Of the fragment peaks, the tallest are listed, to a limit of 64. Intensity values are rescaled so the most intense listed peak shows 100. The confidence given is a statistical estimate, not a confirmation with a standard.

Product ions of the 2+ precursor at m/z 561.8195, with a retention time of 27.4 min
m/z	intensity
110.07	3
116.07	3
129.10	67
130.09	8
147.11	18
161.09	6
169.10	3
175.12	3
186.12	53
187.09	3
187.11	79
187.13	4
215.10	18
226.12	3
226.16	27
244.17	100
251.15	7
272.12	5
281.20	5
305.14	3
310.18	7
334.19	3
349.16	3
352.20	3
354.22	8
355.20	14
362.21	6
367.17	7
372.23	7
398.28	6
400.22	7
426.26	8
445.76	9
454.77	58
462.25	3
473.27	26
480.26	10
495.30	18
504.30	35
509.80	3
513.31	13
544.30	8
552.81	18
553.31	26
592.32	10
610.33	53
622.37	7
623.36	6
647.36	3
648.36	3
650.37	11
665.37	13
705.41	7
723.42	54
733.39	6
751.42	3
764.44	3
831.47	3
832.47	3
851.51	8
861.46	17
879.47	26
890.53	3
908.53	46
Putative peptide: DVGKLHTQPK
Posterior probability: 0.99
Alternatives: none in contention
Calculated mass: 1121.6193 Da
Precursor mass error: +4.6 ppm
Measured neutral mass: 1121.624 Da
What each peak is: 244.17 is y2; 187.11 is a2; 129.10 is y1-H2O; 454.77 is y8²⁺; 723.42 is y6; 186.12 is int(GK); 610.33 is y5; 908.53 is y8; 504.30 is y9²⁺; 226.16 is y2-H2O; 473.27 is y4; 879.47 is b8; 215.10 is b2; 495.30 is b5-H2O; 552.81 is p-H2O²⁺; 147.11 is y1; 861.46 is b8-H2O; 355.20 is y3-NH3; 513.31 is b5; 650.37 is b6; 592.32 is y5-H2O; 480.26 is b9-NH3²⁺; 445.76 is y8-H2O²⁺; 426.26 is y7²⁺; 354.22 is y3-H2O; 851.51 is y7; 130.09 is y1-NH3; 367.17 is int(HTQ); 705.41 is y6-H2O; 400.22 is b4; 622.37 is a6; 372.23 is y3; 251.15 is int(LH); 398.28 is int(VGKL); 362.21 is y6²⁺; 733.39 is b7-H2O; 272.12 is b3; 187.13 is int(GK) iso1; 110.07 is H immonium; 349.16 is int(HTQ-H2O); 890.53 is y8-H2O; 226.12 is int(QP); 334.19 is int(LHT-H2O); 352.20 is int(LHT)

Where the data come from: Sample organism: Homo sapiens. MS/MS fragmentation: HCD.